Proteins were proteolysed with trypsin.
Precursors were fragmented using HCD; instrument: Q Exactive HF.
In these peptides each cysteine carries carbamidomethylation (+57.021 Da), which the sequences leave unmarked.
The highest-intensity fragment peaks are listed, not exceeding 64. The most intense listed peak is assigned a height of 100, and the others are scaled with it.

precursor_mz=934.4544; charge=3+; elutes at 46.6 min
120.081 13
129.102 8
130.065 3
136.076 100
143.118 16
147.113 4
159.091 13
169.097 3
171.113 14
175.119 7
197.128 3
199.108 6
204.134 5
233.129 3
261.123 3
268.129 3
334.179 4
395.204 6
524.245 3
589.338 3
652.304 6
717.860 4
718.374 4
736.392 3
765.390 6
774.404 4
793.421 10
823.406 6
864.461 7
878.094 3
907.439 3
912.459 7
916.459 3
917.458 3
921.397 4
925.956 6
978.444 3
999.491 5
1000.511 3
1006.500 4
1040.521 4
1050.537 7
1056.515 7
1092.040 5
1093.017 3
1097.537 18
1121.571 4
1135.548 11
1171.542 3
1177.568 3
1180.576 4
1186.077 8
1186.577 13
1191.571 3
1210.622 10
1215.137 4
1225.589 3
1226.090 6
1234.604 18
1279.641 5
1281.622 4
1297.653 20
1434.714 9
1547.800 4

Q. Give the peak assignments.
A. 120.081 is immonium F | 136.076 is immonium Y | 143.118 is a2+ | 171.113 is b2+ | 175.119 is y1+ | 199.108 is int PT | 233.129 is int YP-CO | 261.123 is int YP | 334.179 is b3+ | 395.204 is y3+ | 524.245 is y4+ | 652.304 is y5+ | 717.860 is y12++ | 765.390 is y6+ | 774.404 is y13++ | 823.406 is y14-NH3++ | 912.459 is y7+ | 925.956 is y16++ | 999.491 is y17++ | 1040.521 is y8+ | 1056.515 is y18++ | 1092.040 is y19++ | 1097.537 is y9+ | 1135.548 is y20++ | 1177.568 is y21-NH3++ | 1186.077 is y21++ | 1186.577 is y21++ 13C | 1210.622 is y10+ | 1225.589 is y22-H2O++ | 1226.090 is y22-NH3++ | 1234.604 is y22++ | 1279.641 is y11-H2O+ | 1297.653 is y11+ | 1434.714 is y12+ | 1547.800 is y13+

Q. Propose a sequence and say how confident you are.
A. {"GIYPTSANFSTDLHSLGQFIQEGYR": "99%"}

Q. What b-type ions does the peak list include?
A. b2 and b3.